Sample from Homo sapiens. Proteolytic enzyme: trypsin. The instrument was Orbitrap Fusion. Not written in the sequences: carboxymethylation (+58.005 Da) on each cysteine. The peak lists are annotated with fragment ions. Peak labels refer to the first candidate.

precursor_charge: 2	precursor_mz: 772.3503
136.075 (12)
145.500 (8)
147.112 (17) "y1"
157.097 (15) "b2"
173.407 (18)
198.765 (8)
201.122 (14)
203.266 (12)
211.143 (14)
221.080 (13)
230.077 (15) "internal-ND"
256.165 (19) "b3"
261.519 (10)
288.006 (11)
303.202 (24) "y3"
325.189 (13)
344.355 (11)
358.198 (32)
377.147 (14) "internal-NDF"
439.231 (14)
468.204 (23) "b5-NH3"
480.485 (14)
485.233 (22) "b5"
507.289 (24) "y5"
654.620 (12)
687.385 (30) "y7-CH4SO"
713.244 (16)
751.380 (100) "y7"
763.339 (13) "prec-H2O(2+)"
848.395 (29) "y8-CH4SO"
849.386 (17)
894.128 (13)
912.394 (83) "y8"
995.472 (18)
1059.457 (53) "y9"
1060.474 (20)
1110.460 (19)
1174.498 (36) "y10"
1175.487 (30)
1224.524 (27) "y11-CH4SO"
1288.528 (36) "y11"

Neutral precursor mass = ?
The m/z less the proton mass (1.00728), all multiplied by 2, is 1542.686 Da.

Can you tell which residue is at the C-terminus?
Lysine (K)

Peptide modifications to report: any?
Yes, it has oxidation on M9.

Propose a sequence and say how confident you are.
VGVNDFCPM(ox)GFGVK
Conf.: 99%

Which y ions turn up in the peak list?
y1, y3, y5, y7, y8, y9, y10 and y11.

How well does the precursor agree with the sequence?
Calculated m/z 772.3496 implies an error of +0.9 ppm.

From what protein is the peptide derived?
Biglycan (BGN, P21810), residues 315 to 328.

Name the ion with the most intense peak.
The peak at m/z 751.380 is the ion y7, which here means the last 7 residues (PMGFGVK), charge 1+.